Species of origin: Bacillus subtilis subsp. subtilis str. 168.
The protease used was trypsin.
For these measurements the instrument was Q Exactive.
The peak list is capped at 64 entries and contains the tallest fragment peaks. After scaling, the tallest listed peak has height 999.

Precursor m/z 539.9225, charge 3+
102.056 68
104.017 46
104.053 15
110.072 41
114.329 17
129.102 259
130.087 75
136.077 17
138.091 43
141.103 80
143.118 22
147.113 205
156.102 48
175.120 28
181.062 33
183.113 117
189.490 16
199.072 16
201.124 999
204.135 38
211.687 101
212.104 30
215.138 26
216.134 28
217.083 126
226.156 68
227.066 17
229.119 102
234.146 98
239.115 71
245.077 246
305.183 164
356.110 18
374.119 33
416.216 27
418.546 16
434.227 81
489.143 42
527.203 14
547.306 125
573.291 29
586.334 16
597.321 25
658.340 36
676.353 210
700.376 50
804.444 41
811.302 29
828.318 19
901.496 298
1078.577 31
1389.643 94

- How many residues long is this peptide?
  14 residues.

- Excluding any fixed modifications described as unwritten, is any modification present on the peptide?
  No, there is none to report.

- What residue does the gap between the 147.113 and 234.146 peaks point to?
  Peak-to-peak difference 87.033; matches serine (S), residue mass 87.032.

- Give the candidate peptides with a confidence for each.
  1) DLDEEDPKEIEASK - 99%

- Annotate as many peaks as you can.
  immonium E 102.056
y1-H2O+ 129.102
y1-NH3+ 130.087
y1+ 147.113
a2+ 201.124
y2-H2O+ 216.134
int(DE-CO) 217.083
int(PK) 226.156
int(DE-H2O) 227.066
b2+ 229.119
y2+ 234.146
int(DE) 245.077
y3+ 305.183
int(DEE-H2O) 356.110
int(DEE) 374.119
y4-H2O+ 416.216
y4+ 434.227
y5+ 547.306
y10++ 573.291
int(PKEIE) 597.321
y6-H2O+ 658.340
y6+ 676.353
y7+ 804.444
y8+ 901.496
y12+ 1389.643

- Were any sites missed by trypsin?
  1 left uncut: after K8.